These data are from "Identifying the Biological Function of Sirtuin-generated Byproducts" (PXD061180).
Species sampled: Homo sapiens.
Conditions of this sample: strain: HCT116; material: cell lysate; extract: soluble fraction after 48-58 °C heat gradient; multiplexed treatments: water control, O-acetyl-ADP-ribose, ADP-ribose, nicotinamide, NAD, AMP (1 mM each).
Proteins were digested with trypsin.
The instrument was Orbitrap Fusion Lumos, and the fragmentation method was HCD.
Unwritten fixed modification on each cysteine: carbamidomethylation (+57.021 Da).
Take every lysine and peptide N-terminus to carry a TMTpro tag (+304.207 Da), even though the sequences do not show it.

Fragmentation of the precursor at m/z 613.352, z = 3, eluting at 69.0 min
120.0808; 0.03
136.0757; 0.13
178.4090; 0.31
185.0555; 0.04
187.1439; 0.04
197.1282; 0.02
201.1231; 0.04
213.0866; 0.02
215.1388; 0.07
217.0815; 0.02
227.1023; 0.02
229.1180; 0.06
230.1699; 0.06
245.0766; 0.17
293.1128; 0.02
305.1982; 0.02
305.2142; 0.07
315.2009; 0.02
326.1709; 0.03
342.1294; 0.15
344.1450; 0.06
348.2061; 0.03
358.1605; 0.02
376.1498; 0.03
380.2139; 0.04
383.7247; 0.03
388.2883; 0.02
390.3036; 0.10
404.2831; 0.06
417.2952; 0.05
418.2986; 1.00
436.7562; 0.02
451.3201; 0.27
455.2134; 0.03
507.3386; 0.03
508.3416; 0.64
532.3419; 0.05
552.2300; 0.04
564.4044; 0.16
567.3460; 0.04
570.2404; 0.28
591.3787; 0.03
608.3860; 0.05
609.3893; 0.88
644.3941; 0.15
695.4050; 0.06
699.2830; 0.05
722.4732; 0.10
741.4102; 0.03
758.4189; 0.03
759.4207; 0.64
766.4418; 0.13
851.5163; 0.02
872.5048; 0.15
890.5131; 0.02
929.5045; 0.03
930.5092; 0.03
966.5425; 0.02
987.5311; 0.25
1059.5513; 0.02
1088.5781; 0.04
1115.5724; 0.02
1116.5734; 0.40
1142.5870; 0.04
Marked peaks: y1 +K 451.3201, y2 +G 508.3416, y3 +T 609.3893, y3^2 305.1982, y4 +I 722.4732, y5 +E 851.5163, y6 +D 966.5425, b1 +I 418.2986, b3 +PE 644.3941, b4 +D 759.4207, b5 +L 872.5048, b6 +D 987.5311, b7 +E 1116.5734, y3-18 591.3787, b4-18 741.4102, a1 390.3036, a7 1088.5781, internal-IT-28 187.1439, internal-IT-18 197.1282, internal-DL-28 201.1231, internal-IT 215.1388, internal-ED-28 217.0815, internal-PE 227.1023, internal-DL 229.1180, internal-ED 245.0766, internal-PED 342.1294, internal-DLD 344.1450, internal-EDL 358.1605, internal-PEDL 455.2134, internal-PEDLD 570.2404, internal-PEDLDE 699.2830, whole tag 305.2142
Rank 1: IPEDLDEITGK
Posterior probability: 99%
Other contenders: none found
Mods: only the fixed ones
Intensity explained: 77%
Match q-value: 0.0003
Protein: MORC family CW-type zinc finger protein 3 (MORC3, Q14149)
Residues: 221-231
Precursor neutral mass: 1837.034 Da
Stretches of unproven order: P2-E3